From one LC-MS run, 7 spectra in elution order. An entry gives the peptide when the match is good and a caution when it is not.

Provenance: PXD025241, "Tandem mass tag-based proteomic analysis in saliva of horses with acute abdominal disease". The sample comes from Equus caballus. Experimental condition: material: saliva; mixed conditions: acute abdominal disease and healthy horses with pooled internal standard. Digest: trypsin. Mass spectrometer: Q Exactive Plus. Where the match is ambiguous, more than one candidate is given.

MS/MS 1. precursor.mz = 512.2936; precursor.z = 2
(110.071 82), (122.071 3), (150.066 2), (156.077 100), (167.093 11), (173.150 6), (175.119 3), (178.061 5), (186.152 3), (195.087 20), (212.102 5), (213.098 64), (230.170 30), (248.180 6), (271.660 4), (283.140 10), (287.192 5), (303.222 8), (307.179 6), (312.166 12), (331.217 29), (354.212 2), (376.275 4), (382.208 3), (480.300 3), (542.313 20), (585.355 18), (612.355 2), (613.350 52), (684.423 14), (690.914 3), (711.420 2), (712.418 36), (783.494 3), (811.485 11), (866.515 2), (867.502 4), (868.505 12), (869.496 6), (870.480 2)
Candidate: (tmt)-TPNAVVGH
Chance of being right: 99%
Bonds covered: 6 of 7; Peptide ends: one end was not made by the enzyme; Order not shown by the fragments: P2-N3
Annotation:
mz,ion
110.071,immonium H
156.077,y1
195.087,y2-H2O
212.102,int(PN)
213.098,y2
230.170,tag ion
283.140,int(PNA)
303.222,a1
312.166,y3
331.217,b1
382.208,int(PNAV)
542.313,b3
585.355,a4
613.350,b4
684.423,a5
712.418,b5
783.494,a6
811.485,b6
868.505,b7

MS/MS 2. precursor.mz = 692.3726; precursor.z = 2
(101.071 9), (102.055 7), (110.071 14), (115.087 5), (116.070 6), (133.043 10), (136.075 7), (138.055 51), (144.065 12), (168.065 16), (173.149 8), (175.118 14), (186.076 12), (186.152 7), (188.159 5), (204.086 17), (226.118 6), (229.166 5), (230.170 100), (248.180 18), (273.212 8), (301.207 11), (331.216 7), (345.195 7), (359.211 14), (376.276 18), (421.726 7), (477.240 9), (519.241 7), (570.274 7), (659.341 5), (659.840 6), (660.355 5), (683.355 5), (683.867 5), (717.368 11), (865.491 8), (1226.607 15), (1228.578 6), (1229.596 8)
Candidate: (tmt)-EC(cam)PQYTK(tmt)
Chance of being right: 35%
Annotation:
mz,ion
101.071,immonium Q
102.055,immonium E
133.043,immonium C(cam)
136.075,immonium Y
230.170,tag ion
331.216,a1
359.211,b1
376.276,y1
519.241,b2
683.355,precursor-H2O 2+
683.867,precursor-NH3 2+
865.491,y5

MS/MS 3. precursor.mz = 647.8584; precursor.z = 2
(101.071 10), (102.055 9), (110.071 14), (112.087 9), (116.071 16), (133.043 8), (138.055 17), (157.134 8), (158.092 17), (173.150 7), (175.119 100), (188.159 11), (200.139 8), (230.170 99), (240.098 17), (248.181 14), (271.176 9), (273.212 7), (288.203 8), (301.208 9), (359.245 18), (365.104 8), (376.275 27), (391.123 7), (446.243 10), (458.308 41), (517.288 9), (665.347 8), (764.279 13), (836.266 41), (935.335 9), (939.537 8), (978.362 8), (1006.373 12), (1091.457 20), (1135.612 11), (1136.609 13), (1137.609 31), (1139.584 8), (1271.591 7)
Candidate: unknown

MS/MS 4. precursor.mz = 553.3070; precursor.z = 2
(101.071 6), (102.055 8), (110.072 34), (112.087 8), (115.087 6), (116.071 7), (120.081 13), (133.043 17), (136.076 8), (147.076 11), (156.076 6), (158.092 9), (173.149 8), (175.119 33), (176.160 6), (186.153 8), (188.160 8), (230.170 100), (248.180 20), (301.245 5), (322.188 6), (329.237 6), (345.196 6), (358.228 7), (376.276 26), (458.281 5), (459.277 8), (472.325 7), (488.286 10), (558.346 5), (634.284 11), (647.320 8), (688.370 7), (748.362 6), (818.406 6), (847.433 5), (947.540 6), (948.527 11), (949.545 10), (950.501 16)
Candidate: (tmt)-SSDDLALR
Chance of being right: 60%
Annotation:
mz,ion
112.087,immonium R-NH3
158.092,y1-NH3
175.119,y1
230.170,tag ion
472.325,y4
634.284,b4
818.406,b6

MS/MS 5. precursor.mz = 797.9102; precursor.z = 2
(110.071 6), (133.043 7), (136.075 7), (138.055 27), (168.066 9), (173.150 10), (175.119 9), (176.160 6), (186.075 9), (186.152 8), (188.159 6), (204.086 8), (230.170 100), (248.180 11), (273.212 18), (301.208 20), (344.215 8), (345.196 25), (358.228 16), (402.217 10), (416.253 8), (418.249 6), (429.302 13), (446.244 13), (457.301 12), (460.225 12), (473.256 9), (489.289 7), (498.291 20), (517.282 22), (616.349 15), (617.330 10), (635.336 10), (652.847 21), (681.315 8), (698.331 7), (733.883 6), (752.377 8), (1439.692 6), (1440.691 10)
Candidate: (tmt)-DDFQK(tmt)PDGSQ
Chance of being right: 30%
Annotation:
mz,ion
230.170,tag ion
345.196,b1
460.225,b2
652.847,b7 2+

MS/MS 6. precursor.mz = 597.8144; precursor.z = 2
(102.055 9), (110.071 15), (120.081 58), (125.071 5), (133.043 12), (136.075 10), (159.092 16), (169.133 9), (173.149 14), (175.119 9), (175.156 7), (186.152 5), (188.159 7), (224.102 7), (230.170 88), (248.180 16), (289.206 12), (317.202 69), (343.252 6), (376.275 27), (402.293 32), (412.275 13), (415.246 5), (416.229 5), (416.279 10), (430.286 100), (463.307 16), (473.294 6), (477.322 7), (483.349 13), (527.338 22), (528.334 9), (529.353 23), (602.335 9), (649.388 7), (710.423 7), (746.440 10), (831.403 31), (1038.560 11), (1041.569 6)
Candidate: (tmt)-TAAENDFVV
Chance of being right: 40%
Annotation:
mz,ion
102.055,immonium E
120.081,immonium F
230.170,tag ion
473.294,b3
602.335,b4
831.403,b6

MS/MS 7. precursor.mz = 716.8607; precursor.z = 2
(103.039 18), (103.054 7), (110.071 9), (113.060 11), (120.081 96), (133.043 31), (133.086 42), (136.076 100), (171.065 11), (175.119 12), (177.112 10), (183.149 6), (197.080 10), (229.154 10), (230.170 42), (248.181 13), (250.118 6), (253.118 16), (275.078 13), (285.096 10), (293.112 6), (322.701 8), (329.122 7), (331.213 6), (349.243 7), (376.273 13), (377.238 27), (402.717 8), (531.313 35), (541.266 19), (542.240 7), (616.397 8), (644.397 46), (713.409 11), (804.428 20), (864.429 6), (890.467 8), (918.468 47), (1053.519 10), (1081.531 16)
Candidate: (tmt)-FPGLC(cam)NYVFS
Chance of being right: 99%
Bonds covered: 7 of 9; Peptide ends: one end was not made by the enzyme; Order not shown by the fragments: P2-G3, F9-S10
Annotation:
mz,ion
120.081,immonium F
133.043,immonium C(cam)
136.076,immonium Y
230.170,tag ion
253.118,y2
275.078,int(C(cam)N)
349.243,a1
377.238,b1
531.313,b3
542.240,int(PGLC(cam)N)
616.397,a4
644.397,b4
804.428,b5
918.468,b6
1081.531,b7